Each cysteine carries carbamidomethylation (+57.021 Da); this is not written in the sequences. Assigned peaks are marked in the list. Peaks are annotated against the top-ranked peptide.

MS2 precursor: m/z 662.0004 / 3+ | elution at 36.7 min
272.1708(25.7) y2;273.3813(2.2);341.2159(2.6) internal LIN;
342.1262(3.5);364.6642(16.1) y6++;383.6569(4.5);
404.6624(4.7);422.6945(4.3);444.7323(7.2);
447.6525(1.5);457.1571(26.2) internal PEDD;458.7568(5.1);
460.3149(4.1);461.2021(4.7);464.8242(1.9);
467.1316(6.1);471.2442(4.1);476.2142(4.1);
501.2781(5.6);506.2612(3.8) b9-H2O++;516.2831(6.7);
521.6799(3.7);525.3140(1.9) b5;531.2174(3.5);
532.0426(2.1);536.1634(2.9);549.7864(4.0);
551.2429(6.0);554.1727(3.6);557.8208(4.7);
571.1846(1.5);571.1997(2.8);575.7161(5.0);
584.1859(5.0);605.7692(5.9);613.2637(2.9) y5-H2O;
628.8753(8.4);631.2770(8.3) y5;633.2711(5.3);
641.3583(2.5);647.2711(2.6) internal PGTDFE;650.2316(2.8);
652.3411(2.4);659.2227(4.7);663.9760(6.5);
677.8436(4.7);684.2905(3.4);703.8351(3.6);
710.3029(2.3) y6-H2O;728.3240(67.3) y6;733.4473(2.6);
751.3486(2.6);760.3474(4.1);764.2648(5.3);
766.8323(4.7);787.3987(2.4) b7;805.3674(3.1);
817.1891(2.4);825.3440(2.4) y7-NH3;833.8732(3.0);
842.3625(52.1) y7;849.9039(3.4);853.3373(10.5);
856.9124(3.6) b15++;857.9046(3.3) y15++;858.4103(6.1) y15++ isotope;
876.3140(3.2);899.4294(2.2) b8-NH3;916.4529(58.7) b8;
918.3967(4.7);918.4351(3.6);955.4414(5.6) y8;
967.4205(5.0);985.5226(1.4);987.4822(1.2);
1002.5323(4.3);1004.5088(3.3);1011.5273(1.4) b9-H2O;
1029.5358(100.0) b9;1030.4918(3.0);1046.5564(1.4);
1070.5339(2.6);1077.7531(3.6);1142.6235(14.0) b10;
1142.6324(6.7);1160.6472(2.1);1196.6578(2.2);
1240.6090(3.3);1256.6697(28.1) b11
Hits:
* IRPGTDFELINPEDDPR, very strong
Mods: none; Formula: C86H134N24O30; Calculated mass: 1982.9698 Da; Precursor mass error: +4.8 ppm; Share of listed intensity explained: 63%; Bond coverage: 9 of 16; Protein: MaeB, NADP-dependent malic enzyme (maeB, Q57DB2); Location: 500-516; Observed mass: 1982.979 Da

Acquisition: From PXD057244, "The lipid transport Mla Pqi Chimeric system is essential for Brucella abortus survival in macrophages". Sample organism: Brucella abortus. Conditions of this sample: material: cell lysate; extract: Strep-tag affinity pull-down of MpcA (MagStrep XT beads). The sample was digested using trypsin. Source instrument: timsTOF Pro.